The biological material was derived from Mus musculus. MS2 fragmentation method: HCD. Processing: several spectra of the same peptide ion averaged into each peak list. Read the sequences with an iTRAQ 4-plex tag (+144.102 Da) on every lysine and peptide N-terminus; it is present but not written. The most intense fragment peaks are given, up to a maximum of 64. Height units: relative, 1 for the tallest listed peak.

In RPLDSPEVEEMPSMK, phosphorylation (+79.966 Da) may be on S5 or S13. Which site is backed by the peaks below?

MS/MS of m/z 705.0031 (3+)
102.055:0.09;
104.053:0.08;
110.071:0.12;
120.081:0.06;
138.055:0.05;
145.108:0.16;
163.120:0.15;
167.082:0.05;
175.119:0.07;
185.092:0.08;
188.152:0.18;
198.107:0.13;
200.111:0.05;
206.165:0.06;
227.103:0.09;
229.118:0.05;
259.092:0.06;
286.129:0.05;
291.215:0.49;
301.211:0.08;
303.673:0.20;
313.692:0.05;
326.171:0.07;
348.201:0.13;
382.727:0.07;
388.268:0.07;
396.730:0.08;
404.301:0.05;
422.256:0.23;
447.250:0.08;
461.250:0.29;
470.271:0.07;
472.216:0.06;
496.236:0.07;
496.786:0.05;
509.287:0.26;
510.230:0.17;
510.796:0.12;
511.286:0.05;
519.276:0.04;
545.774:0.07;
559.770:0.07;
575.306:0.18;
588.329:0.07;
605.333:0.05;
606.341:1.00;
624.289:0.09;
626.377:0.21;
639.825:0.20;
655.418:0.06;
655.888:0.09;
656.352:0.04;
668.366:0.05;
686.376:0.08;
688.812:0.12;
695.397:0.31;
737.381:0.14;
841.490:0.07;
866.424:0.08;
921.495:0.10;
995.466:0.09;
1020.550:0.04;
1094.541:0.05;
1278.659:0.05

S5, not S13, is consistent with y4++ at 303.673, y3 at 509.287 and y4 at 606.341. The modification is placed on S5, which gives RPLDS[Phospho]PEVEEMPSMK.

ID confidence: secure
Matched peaks: {"606.341": "y4", "291.215": "y1", "695.397": "b5-H3PO4", "461.250": "b7-H3PO4++", "509.287": "y3", "422.256": "y2", "626.377": "b4", "303.673": "y4++", "639.825": "b10-H3PO4++", "575.306": "b9-H3PO4++", "510.230": "b7++", "145.108": "whole tag", "737.381": "y5", "348.201": "b5-H3PO4++", "688.812": "b10++", "921.495": "b7-H3PO4", "624.289": "b9++", "102.055": "E immonium", "227.103": "int(PE)", "995.466": "y7", "104.053": "M immonium", "301.211": "b1", "185.092": "int(PS)", "396.730": "b6-H3PO4++", "866.424": "y6", "588.329": "y4-H2O", "559.770": "b8++", "326.171": "int(PLD)", "259.092": "int(EE)", "313.692": "b4++", "167.082": "int(PS-H2O)", "1278.659": "b10-H3PO4", "1094.541": "y8", "229.118": "int(LD)", "1020.550": "b8-H3PO4"}